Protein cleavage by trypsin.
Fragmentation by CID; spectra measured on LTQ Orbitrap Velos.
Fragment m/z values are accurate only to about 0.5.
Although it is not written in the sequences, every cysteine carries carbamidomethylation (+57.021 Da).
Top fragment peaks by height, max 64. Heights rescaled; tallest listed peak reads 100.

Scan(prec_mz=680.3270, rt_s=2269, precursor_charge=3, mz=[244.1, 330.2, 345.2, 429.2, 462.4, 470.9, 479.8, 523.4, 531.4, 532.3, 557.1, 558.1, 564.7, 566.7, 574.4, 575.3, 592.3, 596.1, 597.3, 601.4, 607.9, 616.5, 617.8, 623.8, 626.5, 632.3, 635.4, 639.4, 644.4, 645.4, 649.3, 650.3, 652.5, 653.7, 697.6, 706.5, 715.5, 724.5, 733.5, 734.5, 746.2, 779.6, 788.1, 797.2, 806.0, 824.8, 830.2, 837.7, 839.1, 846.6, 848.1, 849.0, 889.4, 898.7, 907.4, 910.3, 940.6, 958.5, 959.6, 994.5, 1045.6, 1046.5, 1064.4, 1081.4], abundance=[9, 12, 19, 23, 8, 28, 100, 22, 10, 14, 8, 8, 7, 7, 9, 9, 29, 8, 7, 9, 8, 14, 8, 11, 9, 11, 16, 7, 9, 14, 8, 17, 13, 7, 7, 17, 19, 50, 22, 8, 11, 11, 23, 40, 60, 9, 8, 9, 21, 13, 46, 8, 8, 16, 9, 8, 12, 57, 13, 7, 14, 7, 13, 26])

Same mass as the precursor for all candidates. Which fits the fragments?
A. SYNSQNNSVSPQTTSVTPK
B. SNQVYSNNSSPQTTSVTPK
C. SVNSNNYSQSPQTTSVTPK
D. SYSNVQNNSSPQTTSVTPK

Selected: B, SNQVYSNNSSPQTTSVTPK. In terms of matched b and y ions, the counts are 13 for A, 19 for B, 13 for C and 14 for D.

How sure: 0.99
Annotation:
  244.1 y2
  345.2 y3
  531.4 y5
  632.3 y6
  733.5 y7
  958.5 y9
  479.8 y9^2+
  1045.6 y10
  523.4 y10^2+
  566.7 y11^2+
  623.8 y12^2+
  724.5 y14^2+
  806.0 y15^2+
  330.2 b3
  429.2 b4
  592.3 b5
  907.4 b8
  994.5 b9
  1081.4 b10
  848.1 b16^2+
  898.7 b17^2+
  532.3 b10-H2O^2+
  839.1 b16-H2O^2+
  889.4 b8-H2O or b17-H2O^2+
  734.5 y7 M+1
  959.6 y9 M+1
  1046.5 y10 M+1